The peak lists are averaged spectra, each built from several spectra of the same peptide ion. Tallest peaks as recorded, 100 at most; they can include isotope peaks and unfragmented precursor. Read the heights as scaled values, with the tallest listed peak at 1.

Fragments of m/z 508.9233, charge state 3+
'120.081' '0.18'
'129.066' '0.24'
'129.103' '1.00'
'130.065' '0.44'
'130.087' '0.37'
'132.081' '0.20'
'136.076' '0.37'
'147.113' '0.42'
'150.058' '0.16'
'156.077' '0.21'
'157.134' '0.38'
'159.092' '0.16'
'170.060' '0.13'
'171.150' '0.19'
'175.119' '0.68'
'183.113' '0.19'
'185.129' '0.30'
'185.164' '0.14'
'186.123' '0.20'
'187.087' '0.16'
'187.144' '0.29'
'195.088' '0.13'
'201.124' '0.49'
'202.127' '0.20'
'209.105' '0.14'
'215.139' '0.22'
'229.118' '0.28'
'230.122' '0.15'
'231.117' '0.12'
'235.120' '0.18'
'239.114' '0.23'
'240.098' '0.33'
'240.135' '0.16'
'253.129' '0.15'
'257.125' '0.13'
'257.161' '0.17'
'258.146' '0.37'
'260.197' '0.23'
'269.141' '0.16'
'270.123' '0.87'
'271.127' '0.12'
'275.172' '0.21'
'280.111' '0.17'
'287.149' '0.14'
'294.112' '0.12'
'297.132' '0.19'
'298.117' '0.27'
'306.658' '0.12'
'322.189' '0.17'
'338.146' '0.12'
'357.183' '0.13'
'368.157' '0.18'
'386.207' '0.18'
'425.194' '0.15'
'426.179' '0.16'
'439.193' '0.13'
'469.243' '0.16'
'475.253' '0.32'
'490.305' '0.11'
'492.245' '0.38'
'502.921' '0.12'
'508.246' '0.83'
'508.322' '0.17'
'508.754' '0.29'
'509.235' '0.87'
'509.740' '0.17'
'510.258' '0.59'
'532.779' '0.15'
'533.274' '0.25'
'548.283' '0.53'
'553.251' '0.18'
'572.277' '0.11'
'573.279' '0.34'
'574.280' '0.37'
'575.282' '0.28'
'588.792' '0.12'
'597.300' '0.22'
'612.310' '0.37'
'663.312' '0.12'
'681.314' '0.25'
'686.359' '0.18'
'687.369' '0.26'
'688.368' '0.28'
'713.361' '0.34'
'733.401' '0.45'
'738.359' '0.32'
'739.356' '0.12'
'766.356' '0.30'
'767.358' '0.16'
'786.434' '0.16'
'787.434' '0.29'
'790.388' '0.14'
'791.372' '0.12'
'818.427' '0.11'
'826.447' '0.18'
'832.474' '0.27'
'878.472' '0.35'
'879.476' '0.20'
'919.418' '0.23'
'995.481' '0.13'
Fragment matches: 147.113 y1 +K, 275.172 y2 +Q, 475.253 y4 +AE, 612.310 y5 +H, 306.658 y5^2+, 713.361 y6 +T, 357.183 y6^2+, 826.447 y7 +L, 129.103 y1-18, 130.087 y1-17, 257.161 y2-18, 258.146 y2-17, 386.207 y3-18, 469.243 y8-17^2+, 532.779 y9-18^2+, 533.274 y9-17^2+, 597.300 y10-17^2+, 297.132 b2-18, 298.117 b2-17, 425.194 b3-18, 426.179 b3-17, 553.251 b4-18, 681.314 b5-18, 287.149 a2, 502.921 precursor-18^3+, 338.146 int(HAE), 439.193 int(THAE), 159.092 imm. W
First choice: QWQQQLTHAEQK [high]
Mods: none; Monoisotopic mass: 1523.7481 Da; Matched intensity: 27%; Bond coverage: 6 of 11; From protein: Nuclease SbcCD subunit C (sbcC, P13458); Position in protein: 384-395; Taxon: Escherichia coli

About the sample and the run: The sample analysed here came from Escherichia coli. Frag. method: HCD.